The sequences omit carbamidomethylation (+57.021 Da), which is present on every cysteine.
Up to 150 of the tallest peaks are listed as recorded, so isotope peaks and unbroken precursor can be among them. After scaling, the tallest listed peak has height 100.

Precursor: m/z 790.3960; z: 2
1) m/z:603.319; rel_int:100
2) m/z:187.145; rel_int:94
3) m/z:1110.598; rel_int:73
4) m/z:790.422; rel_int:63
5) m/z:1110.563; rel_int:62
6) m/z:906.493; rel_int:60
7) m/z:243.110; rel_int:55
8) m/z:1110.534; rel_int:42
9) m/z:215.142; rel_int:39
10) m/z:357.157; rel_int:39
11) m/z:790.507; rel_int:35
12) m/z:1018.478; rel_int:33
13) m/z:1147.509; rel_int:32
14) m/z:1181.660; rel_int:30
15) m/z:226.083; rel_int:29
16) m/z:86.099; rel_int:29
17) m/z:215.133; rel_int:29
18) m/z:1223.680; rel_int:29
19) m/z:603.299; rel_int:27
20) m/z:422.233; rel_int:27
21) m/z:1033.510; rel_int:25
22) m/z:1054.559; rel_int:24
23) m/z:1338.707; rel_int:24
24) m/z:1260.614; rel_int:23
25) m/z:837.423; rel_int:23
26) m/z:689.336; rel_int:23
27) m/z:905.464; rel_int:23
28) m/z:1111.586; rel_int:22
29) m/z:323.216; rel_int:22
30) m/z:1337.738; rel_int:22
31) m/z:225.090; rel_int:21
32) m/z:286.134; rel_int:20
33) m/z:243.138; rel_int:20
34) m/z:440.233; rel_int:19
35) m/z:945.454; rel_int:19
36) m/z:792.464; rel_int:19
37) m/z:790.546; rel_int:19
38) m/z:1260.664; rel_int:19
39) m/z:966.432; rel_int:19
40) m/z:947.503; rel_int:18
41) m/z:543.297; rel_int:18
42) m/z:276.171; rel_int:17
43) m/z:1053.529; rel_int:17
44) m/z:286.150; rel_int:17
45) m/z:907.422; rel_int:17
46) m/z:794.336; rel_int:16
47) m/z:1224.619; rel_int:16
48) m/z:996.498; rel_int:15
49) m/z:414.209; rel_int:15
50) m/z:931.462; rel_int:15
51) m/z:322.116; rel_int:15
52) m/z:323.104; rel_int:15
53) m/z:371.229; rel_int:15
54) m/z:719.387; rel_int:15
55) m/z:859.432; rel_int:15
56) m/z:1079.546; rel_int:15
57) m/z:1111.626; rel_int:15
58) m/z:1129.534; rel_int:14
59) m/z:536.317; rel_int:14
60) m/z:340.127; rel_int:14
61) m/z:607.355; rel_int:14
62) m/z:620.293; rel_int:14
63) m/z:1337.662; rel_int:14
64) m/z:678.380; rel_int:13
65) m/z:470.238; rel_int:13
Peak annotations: 276.171 y2 +TR, 536.317 y4 +FI, 607.355 y5 +A, 678.380 y6 +A, 906.493 y8 +NN, 1053.529 y9 +F, 1110.563 y10 +G, 243.110 b2 +NQ, 357.157 b3 +N, 470.238 b4 +I, 603.319 y11-18(2+), 226.083 b2-17, 340.127 b3-17, 86.099 imm L/I
Potential peptides:
#1 NQNIGFNNAAFITR - 0.99
PTMs: none
Explained intensity: 28%
Bonds covered: 9 of 13
Species: Homo sapiens
Neutral mass: 1578.777 Da

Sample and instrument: Species sampled: Homo sapiens. Proteolysis was carried out with trypsin. Mass spectrometer used: TripleTOF 5600.